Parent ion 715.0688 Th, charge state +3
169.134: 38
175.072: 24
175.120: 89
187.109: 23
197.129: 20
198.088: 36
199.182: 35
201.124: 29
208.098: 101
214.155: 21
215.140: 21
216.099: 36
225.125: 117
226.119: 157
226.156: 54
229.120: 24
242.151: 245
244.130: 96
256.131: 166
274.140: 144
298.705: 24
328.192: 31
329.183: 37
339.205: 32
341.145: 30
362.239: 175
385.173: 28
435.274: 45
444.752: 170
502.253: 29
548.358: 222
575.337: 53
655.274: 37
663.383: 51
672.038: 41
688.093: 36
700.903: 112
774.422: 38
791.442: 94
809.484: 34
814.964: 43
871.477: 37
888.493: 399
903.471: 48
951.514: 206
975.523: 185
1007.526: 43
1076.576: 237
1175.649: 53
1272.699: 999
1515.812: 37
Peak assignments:
175.120  y1 +R
435.274  y3 +FI
548.358  y4 +I
663.383  y5 +D
791.442  y6 +Q
888.493  y7 +P
444.752  y7++
975.523  y8 +S
1076.576  y9 +T
1175.649  y10 +V
1272.699  y11 +P
700.903  y12++ +K
1515.812  y13 +D
814.964  y14++ +L
951.514  y17++ +SSV
242.151  b2 +LQ
329.183  b3 +S
871.477  b8
774.422  y6-NH3
225.125  b2-NH3
214.155  a2
169.134  int PV-CO
175.072  int SS
187.109  int SV
197.129  int PV
198.088  int QS-H2O
201.124  int VT
216.099  int QS
226.119  int PQ
226.156  int KP
229.120  int LD
244.130  int DK
256.131  int SSV-H2O
274.140  int SSV
341.145  int PQD
Peptide candidates:
#1 LQSSVLDKPVTSPQDIFIR (99%)
Modifications: none
Monoisotopic mass: 2142.1685 Da
Precursor error: +7.5 ppm
Explained intensity: 85%
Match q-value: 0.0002
Source protein: Probable UDP-glucose:glycoprotein glucosyltransferase A (ggtA, Q8T191)
Neutral mass: 2142.185 Da

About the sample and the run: Material from Dictyostelium discoideum was analysed. The peptides result from digestion with trypsin. MS/MS on Q Exactive, fragmentation by HCD.